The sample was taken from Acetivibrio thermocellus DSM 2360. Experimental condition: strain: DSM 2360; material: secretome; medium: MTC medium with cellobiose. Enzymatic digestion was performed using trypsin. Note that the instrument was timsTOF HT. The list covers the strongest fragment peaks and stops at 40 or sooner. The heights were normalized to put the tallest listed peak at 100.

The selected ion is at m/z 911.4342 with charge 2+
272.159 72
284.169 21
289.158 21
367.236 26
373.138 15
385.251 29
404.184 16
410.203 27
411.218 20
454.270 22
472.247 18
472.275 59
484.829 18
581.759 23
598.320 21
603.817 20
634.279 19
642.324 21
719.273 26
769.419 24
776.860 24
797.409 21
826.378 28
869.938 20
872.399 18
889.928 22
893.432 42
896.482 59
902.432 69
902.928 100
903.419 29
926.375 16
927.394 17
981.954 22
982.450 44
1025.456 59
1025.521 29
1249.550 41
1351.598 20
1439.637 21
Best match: GITISTSHVEYETDNR [secure, 99%]
Modified residues: none
Elemental formula: C76H120N22O30
Monoisotopic mass: 1820.8541 Da
Explained intensity: 60%
Bond coverage: 12 of 15
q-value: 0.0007
Taxon: Acetivibrio thermocellus
Observed mass: 1820.854 Da
Fragment annotation:
* 272.16 = b3
* 289.16 = y2
* 367.24 = b4-H2O
* 385.25 = b4
* 404.18 = y3
* 454.27 = b5-H2O
* 472.28 = b5
* 581.76 = y9 2+
* 634.28 = y5
* 769.42 = a8
* 797.41 = b8
* 826.38 = y14 2+
* 896.48 = b9
* 902.43 = p-H2O 2+
* 902.93 = p-NH3 2+
* 926.38 = y7
* 1025.46 = y8
* 1025.52 = b10
* 1249.55 = y10